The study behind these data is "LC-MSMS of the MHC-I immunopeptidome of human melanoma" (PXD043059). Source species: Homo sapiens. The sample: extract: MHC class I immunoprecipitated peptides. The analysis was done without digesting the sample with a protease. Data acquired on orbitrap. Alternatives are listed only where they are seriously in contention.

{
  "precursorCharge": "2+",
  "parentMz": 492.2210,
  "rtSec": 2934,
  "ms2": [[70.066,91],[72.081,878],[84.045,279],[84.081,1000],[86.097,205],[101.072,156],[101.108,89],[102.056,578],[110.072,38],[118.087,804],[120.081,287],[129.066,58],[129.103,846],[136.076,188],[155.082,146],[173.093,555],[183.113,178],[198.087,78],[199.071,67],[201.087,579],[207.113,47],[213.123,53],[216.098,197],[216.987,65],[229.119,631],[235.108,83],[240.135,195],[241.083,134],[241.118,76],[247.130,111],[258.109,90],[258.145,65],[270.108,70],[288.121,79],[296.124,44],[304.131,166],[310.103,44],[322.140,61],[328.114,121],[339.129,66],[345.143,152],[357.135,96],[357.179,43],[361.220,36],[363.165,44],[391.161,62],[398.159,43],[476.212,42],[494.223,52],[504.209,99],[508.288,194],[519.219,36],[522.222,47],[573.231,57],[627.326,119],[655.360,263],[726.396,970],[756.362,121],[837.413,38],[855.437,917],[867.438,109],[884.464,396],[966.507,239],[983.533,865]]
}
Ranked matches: {"AESSFSQEV": "confident, 99%"}
Formula: C41H62N10O18
Calculated monoisotopic mass: 982.4244 Da
Precursor mass error: +3.1 ppm
Intensity explained: 39%
Cleavages seen: 5 of 8
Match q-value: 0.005
Protein: Nucleoprotein TPR (TPR, P12270)
Position in protein: 2045-2053
Species: Homo sapiens
Neutral mass: 982.427 Da
What each peak is: Imm-V (72.081) | y1 (118.087) | y2-H2O (229.119) | b2 (201.087) | Imm-E (102.056) | a2 (173.093) | Imm-F (120.081) | Imm-E-H2O (84.045) | internal SSF-H2O (304.131) | Imm-Q (101.072) | internal SQE (345.143) | y2 (247.130) | b5-H2O (504.209) | b3 (288.121) | b3-H2O (270.108) | internal SSF (322.140) | a5 (494.223) | b5 (522.222) | internal FSQ (363.165) | y3-H2O (357.179)